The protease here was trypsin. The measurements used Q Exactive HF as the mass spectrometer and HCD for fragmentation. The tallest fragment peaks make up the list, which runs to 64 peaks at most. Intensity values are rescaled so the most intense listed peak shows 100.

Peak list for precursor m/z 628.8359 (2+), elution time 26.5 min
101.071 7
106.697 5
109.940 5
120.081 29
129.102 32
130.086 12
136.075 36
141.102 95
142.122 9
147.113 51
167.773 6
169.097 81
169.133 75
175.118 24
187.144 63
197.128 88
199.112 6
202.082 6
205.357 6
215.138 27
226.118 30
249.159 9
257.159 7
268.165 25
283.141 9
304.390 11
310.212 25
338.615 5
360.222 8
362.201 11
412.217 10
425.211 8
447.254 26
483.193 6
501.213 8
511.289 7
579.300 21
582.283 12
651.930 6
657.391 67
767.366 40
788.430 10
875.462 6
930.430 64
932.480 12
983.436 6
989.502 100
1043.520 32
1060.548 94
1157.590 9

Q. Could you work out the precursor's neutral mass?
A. By the relation M = (m/z − 1.00728) × 2, M is 1255.657 Da.

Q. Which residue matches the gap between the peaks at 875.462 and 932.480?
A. Gap: 57.018 | Match: glycine (G) | Residue mass: 57.021

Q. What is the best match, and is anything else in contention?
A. VPAGGSMPLSNVK (confidence 99%)

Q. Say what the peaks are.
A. [(147.113, "y1"), (360.222, "y3"), (447.254, "y4"), (657.391, "y6"), (788.430, "y7"), (875.462, "y8"), (932.480, "y9"), (989.502, "y10"), (1060.548, "y11"), (1157.590, "y12"), (579.300, "y12^2"), (197.128, "b2"), (268.165, "b3"), (129.102, "y1-H2O"), (130.086, "y1-NH3"), (1043.520, "y11-NH3"), (169.133, "a2"), (141.102, "int PA-CO"), (169.097, "int PA"), (202.082, "int SN"), (226.118, "int PAG"), (283.141, "int PAGG"), (412.217, "int PLSN"), (501.213, "int PAGGSM")]

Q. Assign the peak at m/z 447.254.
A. m/z 447.254: y4, the last 4 residues (SNVK), charge 1+.

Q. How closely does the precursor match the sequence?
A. The theoretical m/z is 628.8370, which gives an error of -1.8 ppm.

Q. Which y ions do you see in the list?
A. y1, y3, y4, y6, y7, y8, y9, y10, y11 and y12.

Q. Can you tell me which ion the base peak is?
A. You are looking at y10 at m/z 989.502, which corresponds to the last 10 residues (GGSMPLSNVK), charge 1+.